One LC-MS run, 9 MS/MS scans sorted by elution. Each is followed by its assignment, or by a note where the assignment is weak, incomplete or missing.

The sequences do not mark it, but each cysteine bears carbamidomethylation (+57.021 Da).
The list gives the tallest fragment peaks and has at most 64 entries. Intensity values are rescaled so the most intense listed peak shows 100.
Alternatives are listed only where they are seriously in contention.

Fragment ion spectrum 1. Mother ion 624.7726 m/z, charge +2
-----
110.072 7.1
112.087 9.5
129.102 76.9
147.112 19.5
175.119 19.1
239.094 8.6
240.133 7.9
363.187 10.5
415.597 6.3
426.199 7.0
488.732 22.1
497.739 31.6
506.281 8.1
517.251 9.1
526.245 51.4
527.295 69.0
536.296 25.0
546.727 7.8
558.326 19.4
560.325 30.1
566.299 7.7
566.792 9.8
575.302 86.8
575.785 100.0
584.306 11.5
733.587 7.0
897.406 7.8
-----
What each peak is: nothing assigned
Ranking: none found

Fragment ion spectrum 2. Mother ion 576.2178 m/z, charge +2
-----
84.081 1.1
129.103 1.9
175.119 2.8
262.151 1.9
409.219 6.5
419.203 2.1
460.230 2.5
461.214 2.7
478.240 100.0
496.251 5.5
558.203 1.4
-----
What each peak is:
| m/z | ion |
|---|---|
| 175.119 | y1 |
| 409.219 | y3 |
| 496.251 | y4 |
| 478.240 | y4-H2O |
| 558.203 | b5-H3PO4 |
Ranking:
1. ALS[+79.9663]HS[+79.9663]SSFR (unlikely, 30%)
2. ALSHSS[+79.9663]S[+79.9663]FR (unlikely, 10%)
3. none of these (possible, 60%)
Positional isomers that this scan does not fully resolve.

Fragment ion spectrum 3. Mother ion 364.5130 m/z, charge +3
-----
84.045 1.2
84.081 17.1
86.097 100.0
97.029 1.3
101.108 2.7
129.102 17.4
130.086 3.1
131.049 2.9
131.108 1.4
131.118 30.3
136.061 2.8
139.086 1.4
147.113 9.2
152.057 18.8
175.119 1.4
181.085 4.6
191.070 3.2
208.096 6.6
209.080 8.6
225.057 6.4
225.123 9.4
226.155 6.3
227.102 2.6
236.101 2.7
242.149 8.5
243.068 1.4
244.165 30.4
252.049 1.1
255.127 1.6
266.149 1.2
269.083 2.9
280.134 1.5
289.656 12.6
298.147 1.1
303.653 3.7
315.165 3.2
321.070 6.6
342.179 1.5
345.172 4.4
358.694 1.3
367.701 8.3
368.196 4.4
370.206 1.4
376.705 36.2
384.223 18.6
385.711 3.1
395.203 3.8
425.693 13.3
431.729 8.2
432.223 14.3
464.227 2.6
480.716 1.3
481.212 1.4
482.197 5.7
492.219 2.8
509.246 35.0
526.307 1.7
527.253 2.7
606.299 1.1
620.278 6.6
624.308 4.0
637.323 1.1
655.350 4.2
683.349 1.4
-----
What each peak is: nothing assigned
Ranking: no peptide assigned

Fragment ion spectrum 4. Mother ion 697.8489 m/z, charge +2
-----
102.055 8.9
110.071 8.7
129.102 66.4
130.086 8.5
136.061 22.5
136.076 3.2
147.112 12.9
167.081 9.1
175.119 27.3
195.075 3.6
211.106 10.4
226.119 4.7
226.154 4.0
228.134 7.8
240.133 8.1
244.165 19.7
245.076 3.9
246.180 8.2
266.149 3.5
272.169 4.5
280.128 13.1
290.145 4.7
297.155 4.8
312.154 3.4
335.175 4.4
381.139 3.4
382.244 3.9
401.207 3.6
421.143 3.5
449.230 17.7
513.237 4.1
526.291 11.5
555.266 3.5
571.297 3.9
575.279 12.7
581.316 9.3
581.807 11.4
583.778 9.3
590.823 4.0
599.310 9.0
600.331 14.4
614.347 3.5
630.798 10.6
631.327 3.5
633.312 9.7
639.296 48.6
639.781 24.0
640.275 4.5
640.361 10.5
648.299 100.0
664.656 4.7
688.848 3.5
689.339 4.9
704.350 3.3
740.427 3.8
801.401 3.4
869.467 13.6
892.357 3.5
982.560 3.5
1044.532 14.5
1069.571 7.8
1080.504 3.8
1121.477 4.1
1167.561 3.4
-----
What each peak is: nothing assigned
Ranking: unassigned

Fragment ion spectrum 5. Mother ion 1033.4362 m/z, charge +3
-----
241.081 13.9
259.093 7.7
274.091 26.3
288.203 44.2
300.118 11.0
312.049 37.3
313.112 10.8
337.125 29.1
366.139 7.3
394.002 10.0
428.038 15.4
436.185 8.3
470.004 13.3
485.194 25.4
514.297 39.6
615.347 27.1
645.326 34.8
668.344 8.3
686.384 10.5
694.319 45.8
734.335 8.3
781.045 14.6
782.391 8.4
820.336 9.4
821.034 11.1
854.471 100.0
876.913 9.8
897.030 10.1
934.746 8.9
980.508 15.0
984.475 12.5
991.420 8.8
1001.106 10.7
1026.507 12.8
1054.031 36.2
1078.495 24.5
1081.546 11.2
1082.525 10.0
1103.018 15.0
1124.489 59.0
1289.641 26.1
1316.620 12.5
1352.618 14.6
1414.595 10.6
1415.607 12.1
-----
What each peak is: nothing assigned
Ranking: no peptide assigned

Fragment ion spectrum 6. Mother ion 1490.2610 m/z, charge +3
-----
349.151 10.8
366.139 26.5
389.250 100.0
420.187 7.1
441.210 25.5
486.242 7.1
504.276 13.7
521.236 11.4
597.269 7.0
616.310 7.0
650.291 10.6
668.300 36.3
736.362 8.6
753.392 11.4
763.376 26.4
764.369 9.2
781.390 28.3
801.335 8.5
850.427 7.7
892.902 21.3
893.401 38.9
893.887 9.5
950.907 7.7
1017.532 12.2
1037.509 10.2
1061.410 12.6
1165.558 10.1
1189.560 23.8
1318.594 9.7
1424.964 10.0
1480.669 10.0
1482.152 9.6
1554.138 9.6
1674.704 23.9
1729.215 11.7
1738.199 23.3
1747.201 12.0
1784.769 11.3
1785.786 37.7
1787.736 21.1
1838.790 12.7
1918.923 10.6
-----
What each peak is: nothing assigned
Ranking: unassigned

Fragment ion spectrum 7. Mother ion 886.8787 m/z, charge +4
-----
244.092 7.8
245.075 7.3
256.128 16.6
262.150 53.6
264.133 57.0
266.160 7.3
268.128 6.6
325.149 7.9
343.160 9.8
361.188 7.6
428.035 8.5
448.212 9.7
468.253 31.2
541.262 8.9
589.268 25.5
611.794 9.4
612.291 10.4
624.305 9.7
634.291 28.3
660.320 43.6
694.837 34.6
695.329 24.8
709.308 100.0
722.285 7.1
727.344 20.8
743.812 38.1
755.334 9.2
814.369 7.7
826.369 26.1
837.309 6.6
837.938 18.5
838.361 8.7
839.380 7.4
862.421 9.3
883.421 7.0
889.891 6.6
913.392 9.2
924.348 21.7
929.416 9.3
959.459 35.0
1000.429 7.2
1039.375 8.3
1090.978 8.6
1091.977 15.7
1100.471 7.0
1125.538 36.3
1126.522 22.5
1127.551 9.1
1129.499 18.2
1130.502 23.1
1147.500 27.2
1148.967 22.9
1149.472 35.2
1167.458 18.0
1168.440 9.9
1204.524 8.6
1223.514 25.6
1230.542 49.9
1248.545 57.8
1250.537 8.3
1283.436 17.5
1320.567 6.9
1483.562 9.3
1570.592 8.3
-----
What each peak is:
| m/z | ion |
|---|---|
| 468.253 | y4 |
| 722.285 | y6 |
| 837.309 | y7 |
| 924.348 | y8 |
| 1039.375 | y9 |
| 1283.436 | y11 |
| 1483.562 | y13 |
| 1570.592 | y14 |
| 1100.471 | y21++ |
| 1148.967 | y22++ |
| 244.092 | b3 |
| 755.334 | b8 |
| 826.369 | b9 |
| 913.392 | b10 |
| 1000.429 | b11 |
| 1147.500 | b12 |
| 1248.545 | b13 |
| 266.160 | y2-H2O |
| 624.305 | y6-H3PO4 |
| 1129.499 | b12-H2O |
| 1230.542 | b13-H2O |
| 929.416 | b20-H2O++ |
| 256.128 | internal TPG |
| 343.160 | internal PGTS |
| 541.262 | internal PGTSPT |
| 1130.502 | b12-H2O iso1 |
| 1149.472 | y22++ iso1 |
Ranking:
1. GEGSSSLHASSFTPGTSPTSVSSLDEDSDSS[+79.9663]PSHK (likely, 70%)
2. GEGSSSLHASSFTPGTSPTSVSSLDEDSDS[+79.9663]SPSHK (unlikely, 20%)
Positional isomers that this scan does not fully resolve.

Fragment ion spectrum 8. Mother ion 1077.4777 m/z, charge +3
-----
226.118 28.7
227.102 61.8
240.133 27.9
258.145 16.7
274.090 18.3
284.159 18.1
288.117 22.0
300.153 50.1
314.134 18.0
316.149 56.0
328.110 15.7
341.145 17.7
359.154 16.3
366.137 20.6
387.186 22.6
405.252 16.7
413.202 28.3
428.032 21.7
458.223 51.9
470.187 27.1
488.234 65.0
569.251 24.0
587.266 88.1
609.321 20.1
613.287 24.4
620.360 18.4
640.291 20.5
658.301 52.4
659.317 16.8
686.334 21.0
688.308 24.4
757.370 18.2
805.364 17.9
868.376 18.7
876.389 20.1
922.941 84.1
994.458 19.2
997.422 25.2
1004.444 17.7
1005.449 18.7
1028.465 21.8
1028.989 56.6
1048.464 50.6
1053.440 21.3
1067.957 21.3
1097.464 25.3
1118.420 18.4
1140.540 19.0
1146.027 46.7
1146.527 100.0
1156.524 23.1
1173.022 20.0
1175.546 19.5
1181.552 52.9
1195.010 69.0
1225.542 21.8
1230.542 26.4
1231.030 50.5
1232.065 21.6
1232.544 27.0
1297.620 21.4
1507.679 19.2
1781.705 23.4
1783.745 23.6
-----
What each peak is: nothing assigned
Ranking: unassigned

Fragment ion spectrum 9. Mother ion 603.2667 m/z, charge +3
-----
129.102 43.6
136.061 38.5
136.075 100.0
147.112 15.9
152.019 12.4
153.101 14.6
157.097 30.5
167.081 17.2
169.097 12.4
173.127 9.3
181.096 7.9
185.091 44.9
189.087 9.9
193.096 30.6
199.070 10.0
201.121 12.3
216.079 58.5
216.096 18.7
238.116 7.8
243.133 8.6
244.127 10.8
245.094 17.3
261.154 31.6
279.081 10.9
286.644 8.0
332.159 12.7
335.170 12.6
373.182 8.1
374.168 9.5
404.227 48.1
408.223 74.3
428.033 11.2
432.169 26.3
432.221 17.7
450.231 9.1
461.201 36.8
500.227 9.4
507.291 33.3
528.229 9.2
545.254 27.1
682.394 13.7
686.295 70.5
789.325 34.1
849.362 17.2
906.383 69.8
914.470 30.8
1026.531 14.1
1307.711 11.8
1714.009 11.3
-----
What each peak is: nothing assigned
Ranking: unidentified

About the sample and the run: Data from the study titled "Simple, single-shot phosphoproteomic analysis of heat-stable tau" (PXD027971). Species in the dataset: Macaca mulatta and Rattus norvegicus. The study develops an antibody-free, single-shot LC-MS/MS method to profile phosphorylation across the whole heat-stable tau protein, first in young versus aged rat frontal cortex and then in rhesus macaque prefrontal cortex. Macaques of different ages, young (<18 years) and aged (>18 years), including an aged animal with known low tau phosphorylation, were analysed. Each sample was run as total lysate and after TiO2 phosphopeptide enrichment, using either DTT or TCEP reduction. The sample: material: dorsolateral prefrontal cortex; time: 7 years of age; age group: young; extract: heat-stable fraction, TiO2 phosphopeptide enrichment. Digestion enzyme: trypsin. Spectra from Q Exactive.